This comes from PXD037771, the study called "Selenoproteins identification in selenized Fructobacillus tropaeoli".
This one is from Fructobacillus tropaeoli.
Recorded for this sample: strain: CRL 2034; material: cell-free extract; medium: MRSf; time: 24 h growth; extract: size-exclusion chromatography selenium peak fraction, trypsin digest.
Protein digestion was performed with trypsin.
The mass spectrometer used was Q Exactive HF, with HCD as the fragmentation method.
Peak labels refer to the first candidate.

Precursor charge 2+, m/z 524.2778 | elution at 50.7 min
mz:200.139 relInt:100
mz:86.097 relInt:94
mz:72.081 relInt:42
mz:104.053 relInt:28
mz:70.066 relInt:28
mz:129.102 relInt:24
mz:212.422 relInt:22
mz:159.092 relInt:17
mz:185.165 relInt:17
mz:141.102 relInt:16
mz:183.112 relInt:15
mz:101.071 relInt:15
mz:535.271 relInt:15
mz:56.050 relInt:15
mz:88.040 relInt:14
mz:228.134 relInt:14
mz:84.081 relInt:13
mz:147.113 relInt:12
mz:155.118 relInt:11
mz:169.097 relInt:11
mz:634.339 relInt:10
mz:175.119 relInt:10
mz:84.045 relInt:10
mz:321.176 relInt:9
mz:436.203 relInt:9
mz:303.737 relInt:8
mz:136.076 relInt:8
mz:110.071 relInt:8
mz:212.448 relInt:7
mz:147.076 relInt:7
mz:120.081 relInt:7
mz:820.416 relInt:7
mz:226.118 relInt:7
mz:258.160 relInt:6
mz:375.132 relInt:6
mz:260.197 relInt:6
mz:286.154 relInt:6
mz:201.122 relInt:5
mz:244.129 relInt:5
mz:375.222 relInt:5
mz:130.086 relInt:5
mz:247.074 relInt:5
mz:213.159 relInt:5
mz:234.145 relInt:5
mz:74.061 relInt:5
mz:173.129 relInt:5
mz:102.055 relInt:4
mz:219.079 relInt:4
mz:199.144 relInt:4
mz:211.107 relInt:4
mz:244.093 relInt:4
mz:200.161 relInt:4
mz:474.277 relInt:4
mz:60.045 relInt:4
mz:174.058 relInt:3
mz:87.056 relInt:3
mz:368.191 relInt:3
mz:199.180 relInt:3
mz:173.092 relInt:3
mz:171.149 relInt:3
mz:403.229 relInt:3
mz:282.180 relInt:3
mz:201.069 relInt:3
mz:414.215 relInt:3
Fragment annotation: 60.045 -> imm. S | 72.081 -> imm. V | 84.081 -> imm. K-NH3 | 86.097 -> imm. L/I | 87.056 -> a1 | 88.040 -> imm. D | 129.102 -> y1-H2O | 130.086 -> y1-NH3 | 147.113 -> y1 | 159.092 -> imm. W | 171.149 -> int(VV-CO) | 199.144 -> int(VV) | 200.139 -> a2 | 211.107 -> b2-NH3 | 228.134 -> b2 | 234.145 -> y2 | 258.160 -> int(WV-CO) | 286.154 -> int(WV) | 321.176 -> y3 | 414.215 -> b3 | 436.203 -> y4 | 535.271 -> y5 | 634.339 -> y6 | 820.416 -> y7
Best candidate: NIWVVDSSK
Confidence: 0.99
Formula: C47H74N12O15
Calculated monoisotopic mass: 1046.5397 Da
Mass error: +1.3 ppm
Cleavages seen: 7 of 8
Neutral mass: 1046.541 Da